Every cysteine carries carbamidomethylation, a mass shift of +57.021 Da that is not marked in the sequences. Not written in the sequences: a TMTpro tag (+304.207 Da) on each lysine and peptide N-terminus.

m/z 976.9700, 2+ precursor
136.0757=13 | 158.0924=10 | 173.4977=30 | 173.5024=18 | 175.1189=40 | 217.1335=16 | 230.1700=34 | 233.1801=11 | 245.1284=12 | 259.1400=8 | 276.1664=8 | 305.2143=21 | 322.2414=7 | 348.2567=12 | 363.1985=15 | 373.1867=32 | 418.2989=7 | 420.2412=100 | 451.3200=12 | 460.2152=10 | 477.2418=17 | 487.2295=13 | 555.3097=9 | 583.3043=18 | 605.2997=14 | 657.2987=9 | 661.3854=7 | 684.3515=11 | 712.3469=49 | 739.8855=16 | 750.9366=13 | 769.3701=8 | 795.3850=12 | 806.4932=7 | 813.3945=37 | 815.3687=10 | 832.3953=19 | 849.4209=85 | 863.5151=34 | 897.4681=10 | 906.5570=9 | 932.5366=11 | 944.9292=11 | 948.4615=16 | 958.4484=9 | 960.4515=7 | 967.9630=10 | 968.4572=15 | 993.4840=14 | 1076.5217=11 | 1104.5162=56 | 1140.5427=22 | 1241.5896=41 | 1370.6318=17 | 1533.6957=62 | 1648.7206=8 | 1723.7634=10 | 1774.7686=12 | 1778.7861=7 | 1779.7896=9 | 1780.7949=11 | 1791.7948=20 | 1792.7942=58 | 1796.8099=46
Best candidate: DYETYQPFQNSTR (prob. 0.99)
Monoisotopic mass: 1951.9237 Da | Mass error: +0.9 ppm | Intensity explained: 63% | Order not shown by the fragments: Y5-Q6, P7-F8
Assignments: 136.0757 is immonium Y; 158.0924 is y1-NH3; 175.1189 is y1; 217.1335 is int PF-CO; 245.1284 is int PF; 259.1400 is y2-NH3; 276.1664 is y2; 305.2143 is whole tag; 363.1985 is y3; 373.1867 is int QPF; 420.2412 is b1; 460.2152 is y4-NH3; 477.2418 is y4; 487.2295 is int PFQN; 555.3097 is a2; 583.3043 is b2; 605.2997 is y5; 684.3515 is a3; 712.3469 is b3; 795.3850 is b4-H2O; 813.3945 is b4; 832.3953 is y7-NH3; 849.4209 is y7; 958.4484 is b5-H2O; 960.4515 is y8-NH3; 967.9630 is precursor-H2O++; 968.4572 is precursor-NH3++; 1076.5217 is a6; 1104.5162 is b6; 1140.5427 is y9; 1241.5896 is y10; 1370.6318 is y11; 1533.6957 is y12

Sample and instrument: Organism: Rattus norvegicus. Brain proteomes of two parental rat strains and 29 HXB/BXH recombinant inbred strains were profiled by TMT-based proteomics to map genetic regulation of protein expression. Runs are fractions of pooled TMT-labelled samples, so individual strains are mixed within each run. Recorded for this sample: material: whole brain. The proteins had been digested by trypsin. Note that the data were acquired on Orbitrap Fusion with HCD fragmentation.